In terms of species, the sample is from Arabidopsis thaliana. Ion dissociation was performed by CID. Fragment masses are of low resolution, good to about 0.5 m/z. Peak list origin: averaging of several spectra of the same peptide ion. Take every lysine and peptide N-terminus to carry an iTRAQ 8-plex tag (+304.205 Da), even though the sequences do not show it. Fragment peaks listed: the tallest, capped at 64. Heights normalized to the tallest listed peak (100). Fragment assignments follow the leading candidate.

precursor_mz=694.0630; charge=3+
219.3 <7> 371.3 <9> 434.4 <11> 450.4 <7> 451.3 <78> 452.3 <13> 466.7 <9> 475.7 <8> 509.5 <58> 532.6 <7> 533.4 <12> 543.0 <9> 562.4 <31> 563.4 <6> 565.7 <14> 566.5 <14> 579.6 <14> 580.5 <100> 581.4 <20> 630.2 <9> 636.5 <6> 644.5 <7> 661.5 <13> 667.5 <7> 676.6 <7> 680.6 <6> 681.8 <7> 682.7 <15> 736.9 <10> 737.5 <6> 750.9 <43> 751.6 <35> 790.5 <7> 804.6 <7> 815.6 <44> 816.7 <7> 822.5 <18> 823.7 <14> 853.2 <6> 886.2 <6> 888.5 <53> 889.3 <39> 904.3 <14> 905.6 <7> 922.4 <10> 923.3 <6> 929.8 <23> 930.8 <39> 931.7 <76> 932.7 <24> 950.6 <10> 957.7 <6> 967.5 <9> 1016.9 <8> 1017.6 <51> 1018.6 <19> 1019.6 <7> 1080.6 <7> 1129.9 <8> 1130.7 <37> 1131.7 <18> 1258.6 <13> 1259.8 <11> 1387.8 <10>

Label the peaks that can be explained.
  580.5 y2
  451.3 y1
  509.5 b6++
  1017.6 b6
  815.6 b11++
  750.9 b10++
  1130.7 b7
  562.4 y2-H2O
  581.4 y2 iso1
  1018.6 b6 iso1
  1131.7 b7 iso1
  822.5 y4
  565.7 b7++
  1258.6 b8
  661.5 b3
  452.3 y1 iso1
  533.4 b2
  1259.8 b8 iso1
  434.4 b1 or y1-NH3
  1387.8 b9
  950.6 y5
  630.2 b8++
  532.6 y6++
  804.6 y4-H2O
  790.5 b4
  644.5 b3-NH3

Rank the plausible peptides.
- EVQENILQEIEK - 99%

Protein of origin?
Alpha-amylase 3, chloroplastic (AMY3, Q94A41), residues 443 to 454.

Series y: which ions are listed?
y1, y2, y4, y5 and y6.

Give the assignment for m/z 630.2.
m/z 630.2 is due to b8++, that is, the first 8 residues (EVQENILQ), charge 2+.

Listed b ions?
b2, b3, b4, b6, b7, b8, b9, b10 and b11.